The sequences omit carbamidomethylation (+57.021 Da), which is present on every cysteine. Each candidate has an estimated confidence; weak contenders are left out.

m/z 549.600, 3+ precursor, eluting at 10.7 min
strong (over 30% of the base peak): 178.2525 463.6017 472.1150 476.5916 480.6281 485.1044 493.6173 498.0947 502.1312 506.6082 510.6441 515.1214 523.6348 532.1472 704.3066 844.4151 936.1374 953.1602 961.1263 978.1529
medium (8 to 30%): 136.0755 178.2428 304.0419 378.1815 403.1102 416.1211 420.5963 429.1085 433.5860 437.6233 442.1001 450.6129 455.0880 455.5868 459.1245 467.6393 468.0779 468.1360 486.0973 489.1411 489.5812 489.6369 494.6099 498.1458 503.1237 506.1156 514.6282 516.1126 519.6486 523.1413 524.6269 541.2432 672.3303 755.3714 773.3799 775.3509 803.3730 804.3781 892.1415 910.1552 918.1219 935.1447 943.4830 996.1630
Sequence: SLRAEDTAVYYCAK
Conf.: probable
Runners-up: none found
PTMs: only the fixed ones
Molecular formula: C71H111N19O24S
Share of listed intensity explained: 11%
Measured neutral mass: 1645.778 Da
Peptide ends: one end was not made by the enzyme
Residues whose order the peaks leave open: S1-D6, C12-K14
Fragment matches: immonium Y at 136.0755, y3 at 378.1815, y4 at 541.2432, b6 at 672.3303, y5 at 704.3066, b7-H2O at 755.3714, b7 at 773.3799, y6 at 803.3730, b8 at 844.4151, b9 at 943.4830

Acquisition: The sample material stems from Homo sapiens. Recorded for this sample: material: blood plasma IgG; clinical group: healthy control. Digestion was done with trypsin. Recorded with HCD fragmentation (instrument: Orbitrap Fusion Lumos).